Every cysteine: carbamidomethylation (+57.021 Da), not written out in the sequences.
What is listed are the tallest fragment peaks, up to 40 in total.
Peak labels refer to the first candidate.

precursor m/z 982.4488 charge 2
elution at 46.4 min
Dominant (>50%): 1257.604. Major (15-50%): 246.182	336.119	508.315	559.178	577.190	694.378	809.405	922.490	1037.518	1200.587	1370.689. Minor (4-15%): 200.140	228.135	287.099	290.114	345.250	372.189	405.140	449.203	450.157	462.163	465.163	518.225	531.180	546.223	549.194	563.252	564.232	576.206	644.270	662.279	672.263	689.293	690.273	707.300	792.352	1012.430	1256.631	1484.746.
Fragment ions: [(246.182, "y2"), (345.250, "y3"), (508.315, "y4"), (694.378, "y6"), (809.405, "y7"), (922.490, "y8"), (1037.518, "y9"), (1200.587, "y10"), (1257.604, "y11"), (1370.689, "y12"), (707.300, "b7"), (290.114, "b3-H2O"), (462.163, "b5-H2O"), (576.206, "b6-H2O"), (577.190, "b6-NH3"), (689.293, "b7-H2O"), (690.273, "b7-NH3"), (200.140, "NI-CO internal"), (228.135, "NI internal"), (287.099, "GDN internal"), (336.119, "YGD internal"), (449.203, "IGYD internal"), (465.163, "N[Deamidated]GEY internal")]
Plausible peptides:
- GSYGDNIGYDIN[Deamidated]GEYVVK (very strong)
Modifications: deamidation on N12
Precursor error: -0.8 ppm
Matched intensity: 75%
Cleavages seen: 10 of 17
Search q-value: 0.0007
Species: Galleria mellonella
Order not shown by the fragments: G1-N6, G13-E14, V17-K18

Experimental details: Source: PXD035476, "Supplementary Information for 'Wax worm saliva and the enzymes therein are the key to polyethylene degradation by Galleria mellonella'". Source organism: Galleria mellonella. Saliva diluted in Tris-Cl/NaCl/DTT/glycerol buffer; tryptic peptides separated on Easy-nLC 1000 with PepMap C18 (15 cm), 60 min gradient; Q Exactive HF, data-dependent top-15 HCD, positive mode; Sequest/Proteome Discoverer search. The sample: material: saliva; time: larva; medium: beeswax. The proteins were cleaved with trypsin. Acquired on Q Exactive HF.